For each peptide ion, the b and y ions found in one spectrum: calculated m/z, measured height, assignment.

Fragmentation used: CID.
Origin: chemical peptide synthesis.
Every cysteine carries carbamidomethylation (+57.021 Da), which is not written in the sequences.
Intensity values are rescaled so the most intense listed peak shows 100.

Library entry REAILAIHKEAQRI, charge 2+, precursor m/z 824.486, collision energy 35
mz 357.188, height 4, label b3;
mz 470.272, height 4, label b4;
mz 487.299, height 29, label y4;
mz 516.819, height 4, label b9²⁺;
mz 581.341, height 4, label b10²⁺;
mz 583.356, height 7, label b5;
mz 616.341, height 11, label y5;
mz 654.393, height 11, label b6;
mz 680.888, height 11, label b12²⁺;
mz 744.436, height 11, label y6;
mz 746.436, height 4, label y13²⁺;
mz 758.939, height 100, label b13²⁺;
mz 881.495, height 11, label y7;
mz 904.536, height 14, label b8;
mz 994.579, height 7, label y8;
mz 1032.631, height 25, label b9;
mz 1065.616, height 7, label y9;
mz 1161.674, height 32, label b10;
mz 1178.700, height 11, label y10;
mz 1291.784, height 4, label y11;
mz 1360.770, height 7, label b12;
mz 1362.822, height 11, label y12;
mz 1491.864, height 7, label y13

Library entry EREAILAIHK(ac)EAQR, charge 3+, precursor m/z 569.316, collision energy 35
mz 175.119, height 2, label y1;
mz 286.151, height 11, label b2;
mz 300.161, height 1, label b5²⁺;
mz 303.178, height 4, label y2;
mz 356.703, height 2, label b6²⁺;
mz 374.215, height 7, label y3;
mz 405.714, height 29, label y6²⁺;
mz 462.257, height 7, label y7²⁺;
mz 486.231, height 2, label b4;
mz 497.775, height 4, label y8²⁺;
mz 503.257, height 19, label y4;
mz 517.293, height 8, label b9²⁺;
mz 554.317, height 7, label y9²⁺;
mz 599.315, height 3, label b5;
mz 602.346, height 10, label b10²⁺;
mz 610.859, height 2, label y10²⁺;
mz 646.378, height 1, label y11²⁺;
mz 666.867, height 11, label b11²⁺;
mz 673.363, height 32, label y5;
mz 702.386, height 4, label b12²⁺;
mz 710.899, height 6, label y12²⁺;
mz 712.399, height 5, label b6;
mz 766.415, height 100, label b13²⁺;
mz 783.436, height 16, label b7;
mz 810.422, height 19, label y6;
mz 896.520, height 25, label b8;
mz 923.506, height 3, label y7;
mz 994.543, height 2, label y8;
mz 1033.579, height 2, label b9

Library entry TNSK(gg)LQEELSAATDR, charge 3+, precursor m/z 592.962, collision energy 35
mz 216.098, height 5, label b2;
mz 290.146, height 5, label y2;
mz 303.130, height 1, label b3;
mz 310.654, height 2, label y6²⁺;
mz 329.680, height 2, label b5²⁺;
mz 367.196, height 4, label y7²⁺;
mz 391.194, height 24, label y3;
mz 393.709, height 2, label b6²⁺;
mz 431.717, height 2, label y8²⁺;
mz 458.230, height 4, label b7²⁺;
mz 462.231, height 58, label y4;
mz 496.238, height 6, label y9²⁺;
mz 522.751, height 11, label b8²⁺;
mz 533.268, height 35, label y5;
mz 545.268, height 3, label b4;
mz 560.267, height 7, label y10²⁺;
mz 579.293, height 27, label b9²⁺;
mz 616.810, height 5, label y11²⁺;
mz 620.300, height 56, label y6;
mz 622.810, height 19, label b10²⁺;
mz 658.352, height 42, label b5;
mz 693.847, height 14, label b12²⁺;
mz 733.384, height 15, label y7;
mz 737.878, height 4, label y12²⁺;
mz 744.370, height 5, label b13²⁺;
mz 781.394, height 100, label y13²⁺;
mz 786.410, height 7, label b6;
mz 801.884, height 1, label b14²⁺;
mz 838.416, height 2, label y14²⁺;
mz 862.427, height 4, label y8;
mz 915.453, height 3, label b7;
mz 991.469, height 2, label y9;
mz 1044.496, height 3, label b8;
mz 1157.580, height 1, label b9

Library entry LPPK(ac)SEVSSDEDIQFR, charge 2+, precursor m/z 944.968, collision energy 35
mz 322.187, height 1, label y2;
mz 450.246, height 6, label y3;
mz 478.302, height 4, label b4;
mz 484.258, height 1, label b9²⁺;
mz 563.330, height 11, label y4;
mz 565.334, height 2, label b5;
mz 678.357, height 4, label y5;
mz 694.377, height 3, label b6;
mz 793.445, height 11, label b7;
mz 807.400, height 8, label y6;
mz 839.900, height 37, label y14²⁺;
mz 880.477, height 5, label b8;
mz 888.426, height 100, label y15²⁺;
mz 922.427, height 5, label y7;
mz 1009.458, height 10, label y8;
mz 1082.536, height 4, label b10;
mz 1096.491, height 26, label y9;
mz 1195.559, height 12, label y10;
mz 1211.579, height 2, label b11;
mz 1324.602, height 7, label y11;
mz 1326.606, height 8, label b12;
mz 1411.634, height 15, label y12;
mz 1439.690, height 4, label b13;
mz 1567.749, height 2, label b14;
mz 1581.739, height 2, label y13;
mz 1678.792, height 23, label y14;
mz 1714.817, height 1, label b15

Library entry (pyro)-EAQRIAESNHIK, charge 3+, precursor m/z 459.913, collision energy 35
mz 130.602, height 2, label y2²⁺;
mz 147.113, height 7, label y1;
mz 183.076, height 6, label b2;
mz 199.132, height 3, label y3²⁺;
mz 234.122, height 27, label b4²⁺;
mz 256.153, height 2, label y4²⁺;
mz 260.197, height 14, label y2;
mz 290.664, height 20, label b5²⁺;
mz 299.669, height 21, label y5²⁺;
mz 311.135, height 23, label b3;
mz 326.182, height 20, label b6²⁺;
mz 364.190, height 10, label y6²⁺;
mz 390.704, height 9, label b7²⁺;
mz 397.256, height 10, label y3;
mz 399.709, height 13, label y7²⁺;
mz 434.220, height 5, label b8²⁺;
mz 467.236, height 100, label b4;
mz 491.241, height 1, label b9²⁺;
mz 511.299, height 14, label y4;
mz 534.301, height 28, label y9²⁺;
mz 559.771, height 52, label b10²⁺;
mz 580.320, height 76, label b5;
mz 598.331, height 68, label y5;
mz 616.313, height 18, label b11²⁺;
mz 633.849, height 4, label y11²⁺;
mz 651.357, height 38, label b6;
mz 727.373, height 92, label y6;
mz 780.400, height 21, label b7;
mz 798.410, height 22, label y7;
mz 867.432, height 2, label b8;
mz 911.495, height 1, label y8;
mz 981.475, height 5, label b9

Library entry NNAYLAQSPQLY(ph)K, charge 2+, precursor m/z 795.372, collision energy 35
mz 229.093, height 3, label b2;
mz 300.130, height 20, label b3;
mz 390.142, height 14, label y2;
mz 463.194, height 19, label b4;
mz 472.218, height 4, label y7²⁺;
mz 503.227, height 11, label y3;
mz 564.278, height 1, label y9²⁺;
mz 576.278, height 30, label b5;
mz 631.285, height 6, label y4;
mz 645.810, height 6, label y10²⁺;
mz 647.315, height 17, label b6;
mz 681.329, height 10, label y11²⁺;
mz 728.338, height 46, label y5;
mz 738.350, height 19, label y12²⁺;
mz 775.373, height 30, label b7;
mz 815.370, height 78, label y6;
mz 862.405, height 16, label b8;
mz 943.428, height 9, label y7;
mz 959.458, height 1, label b9;
mz 1014.466, height 100, label y8;
mz 1087.517, height 8, label b10;
mz 1127.550, height 62, label y9;
mz 1200.601, height 12, label b11;
mz 1290.613, height 34, label y10;
mz 1361.650, height 8, label y11;
mz 1443.630, height 9, label b12

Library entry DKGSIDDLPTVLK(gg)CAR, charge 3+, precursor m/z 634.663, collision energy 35
mz 244.129, height 4, label b2;
mz 246.156, height 5, label y2;
mz 301.151, height 1, label b3;
mz 324.666, height 7, label y4²⁺;
mz 381.208, height 26, label y5²⁺;
mz 388.183, height 2, label b4;
mz 406.187, height 46, label y3;
mz 422.706, height 1, label b8²⁺;
mz 430.742, height 17, label y6²⁺;
mz 471.232, height 3, label b9²⁺;
mz 481.266, height 1, label y7²⁺;
mz 501.267, height 6, label b5;
mz 521.756, height 8, label b10²⁺;
mz 529.792, height 100, label y8²⁺;
mz 571.290, height 10, label b11²⁺;
mz 586.334, height 42, label y9²⁺;
mz 616.294, height 17, label b6;
mz 627.832, height 1, label b12²⁺;
mz 643.848, height 2, label y10²⁺;
mz 648.325, height 64, label y4;
mz 701.361, height 9, label y11²⁺;
mz 731.321, height 37, label b7;
mz 748.901, height 17, label b13²⁺;
mz 757.903, height 6, label y12²⁺;
mz 761.409, height 62, label y5;
mz 801.419, height 8, label y13²⁺;
mz 828.917, height 4, label b14²⁺;
mz 829.930, height 80, label y14²⁺;
mz 844.405, height 45, label b8;
mz 860.477, height 15, label y6;
mz 864.435, height 9, label b15²⁺;
mz 893.978, height 2, label y15²⁺;
mz 961.525, height 9, label y7;
mz 1042.505, height 11, label b10;
mz 1058.578, height 18, label y8;
mz 1141.573, height 18, label b11;
mz 1254.658, height 6, label b12

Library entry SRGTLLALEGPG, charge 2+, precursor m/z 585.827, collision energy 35
mz 173.092, height 20, label y2;
mz 230.114, height 36, label y3;
mz 244.140, height 2, label b2;
mz 359.156, height 24, label y4;
mz 402.210, height 4, label b4;
mz 406.753, height 2, label b8²⁺;
mz 471.274, height 7, label b9²⁺;
mz 472.240, height 47, label y5;
mz 499.785, height 24, label b10²⁺;
mz 515.294, height 17, label b5;
mz 542.311, height 4, label y11²⁺;
mz 543.277, height 40, label y6;
mz 548.311, height 8, label b11²⁺;
mz 628.378, height 65, label b6;
mz 656.361, height 13, label y7;
mz 699.415, height 62, label b7;
mz 769.445, height 5, label y8;
mz 812.499, height 73, label b8;
mz 927.515, height 3, label y10;
mz 941.541, height 100, label b9;
mz 998.563, height 100, label b10

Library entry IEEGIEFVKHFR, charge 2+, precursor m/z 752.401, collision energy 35
mz 243.134, height 4, label b2;
mz 322.187, height 22, label y2;
mz 372.177, height 5, label b3;
mz 417.243, height 2, label y6²⁺;
mz 429.198, height 11, label b4;
mz 459.246, height 71, label y3;
mz 481.764, height 5, label y7²⁺;
mz 523.282, height 4, label b9²⁺;
mz 538.306, height 5, label y8²⁺;
mz 542.282, height 6, label b5;
mz 566.817, height 35, label y9²⁺;
mz 587.341, height 66, label y4;
mz 591.811, height 5, label b10²⁺;
mz 631.338, height 100, label y10²⁺;
mz 665.346, height 5, label b11²⁺;
mz 671.325, height 9, label b6;
mz 686.410, height 39, label y5;
mz 695.859, height 17, label y11²⁺;
mz 818.393, height 9, label b7;
mz 833.478, height 54, label y6;
mz 917.461, height 19, label b8;
mz 962.521, height 89, label y7;
mz 1045.556, height 5, label b9;
mz 1075.605, height 12, label y8;
mz 1132.626, height 18, label y9;
mz 1182.615, height 2, label b10;
mz 1261.669, height 17, label y10;
mz 1329.684, height 10, label b11

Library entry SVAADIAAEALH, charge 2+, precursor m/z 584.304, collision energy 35
mz 187.108, height 12, label b2;
mz 258.145, height 15, label b3;
mz 269.161, height 3, label y2;
mz 329.182, height 10, label b4;
mz 340.198, height 15, label y3;
mz 362.703, height 3, label y7²⁺;
mz 420.217, height 3, label y8²⁺;
mz 444.209, height 14, label b5;
mz 455.735, height 5, label y9²⁺;
mz 469.241, height 36, label y4;
mz 491.254, height 25, label y10²⁺;
mz 540.278, height 100, label y5;
mz 540.788, height 24, label y11²⁺;
mz 557.293, height 41, label b6;
mz 611.315, height 63, label y6;
mz 628.330, height 20, label b7;
mz 699.367, height 15, label b8;
mz 724.399, height 22, label y7;
mz 828.410, height 14, label b9;
mz 839.426, height 39, label y8;
mz 899.447, height 7, label b10;
mz 910.463, height 22, label y9;
mz 981.500, height 63, label y10;
mz 1012.531, height 3, label b11

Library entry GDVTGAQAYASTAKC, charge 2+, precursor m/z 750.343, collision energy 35
mz 272.124, height 4, label b3;
mz 307.143, height 25, label y2;
mz 373.172, height 17, label b4;
mz 378.181, height 18, label y3;
mz 430.193, height 6, label b5;
mz 479.228, height 35, label y4;
mz 500.232, height 2, label y9²⁺;
mz 501.230, height 22, label b6;
mz 535.750, height 1, label y10²⁺;
mz 564.261, height 1, label y11²⁺;
mz 566.260, height 100, label y5;
mz 614.785, height 51, label y12²⁺;
mz 629.289, height 31, label b7;
mz 637.297, height 88, label y6;
mz 661.323, height 9, label b14²⁺;
mz 664.319, height 18, label y13²⁺;
mz 700.326, height 50, label b8;
mz 800.361, height 93, label y7;
mz 863.389, height 54, label b9;
mz 871.398, height 84, label y8;
mz 934.427, height 74, label b10;
mz 999.456, height 70, label y9;
mz 1021.458, height 34, label b11;
mz 1070.494, height 26, label y10;
mz 1122.506, height 15, label b12;
mz 1127.515, height 74, label y11;
mz 1193.543, height 55, label b13;
mz 1228.563, height 23, label y12;
mz 1321.638, height 60, label b14

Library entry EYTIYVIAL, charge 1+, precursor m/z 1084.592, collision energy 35
mz 507.245, height 4, label b4;
mz 578.355, height 5, label y5;
mz 670.308, height 8, label b5;
mz 769.377, height 47, label b6;
mz 882.461, height 84, label b7;
mz 953.498, height 100, label b8